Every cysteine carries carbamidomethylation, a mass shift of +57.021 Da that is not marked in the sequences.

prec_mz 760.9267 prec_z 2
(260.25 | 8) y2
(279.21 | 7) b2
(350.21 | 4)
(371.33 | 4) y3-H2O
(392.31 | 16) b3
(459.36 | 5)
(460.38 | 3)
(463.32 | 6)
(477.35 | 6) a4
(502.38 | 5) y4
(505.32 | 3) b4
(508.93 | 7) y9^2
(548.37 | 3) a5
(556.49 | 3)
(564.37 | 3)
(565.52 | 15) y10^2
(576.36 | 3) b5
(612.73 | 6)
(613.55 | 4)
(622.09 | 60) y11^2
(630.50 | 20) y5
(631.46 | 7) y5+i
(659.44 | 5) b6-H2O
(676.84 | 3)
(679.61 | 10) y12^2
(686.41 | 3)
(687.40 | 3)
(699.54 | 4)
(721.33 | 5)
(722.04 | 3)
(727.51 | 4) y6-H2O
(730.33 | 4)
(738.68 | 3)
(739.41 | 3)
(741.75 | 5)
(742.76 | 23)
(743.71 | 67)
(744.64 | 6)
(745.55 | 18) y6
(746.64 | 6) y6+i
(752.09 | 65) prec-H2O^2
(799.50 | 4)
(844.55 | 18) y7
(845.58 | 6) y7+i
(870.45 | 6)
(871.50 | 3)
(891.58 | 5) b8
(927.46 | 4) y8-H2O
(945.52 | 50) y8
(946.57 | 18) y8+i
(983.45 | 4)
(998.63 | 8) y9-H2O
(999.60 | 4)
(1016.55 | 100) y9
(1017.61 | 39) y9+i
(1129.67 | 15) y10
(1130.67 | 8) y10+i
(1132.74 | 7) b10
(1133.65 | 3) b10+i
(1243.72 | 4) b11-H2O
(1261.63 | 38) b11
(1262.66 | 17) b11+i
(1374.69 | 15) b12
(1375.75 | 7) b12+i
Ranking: {"YDLIATVDKLELK": 0.90}
Mods: none | Formula: C70H117N15O22 | Monoisotopic mass: 1519.8498 Da | Explained intensity: 77% | Organism: Borreliella burgdorferi | Observed mass: 1519.839 Da | Order not fixed by the main ion series: none

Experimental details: organism=Borreliella burgdorferi. Sample details: run type: fraction series; strain: B31-5A4; material: cell lysate; medium: BSK-II medium; extract: glycerol gradient 10-40% fraction; fraction: fraction 1. Enzyme: trypsin. Fragment spectra were generated by CID and measured on LTQ Orbitrap Velos. Expect fragment mass errors of up to 0.5 m/z.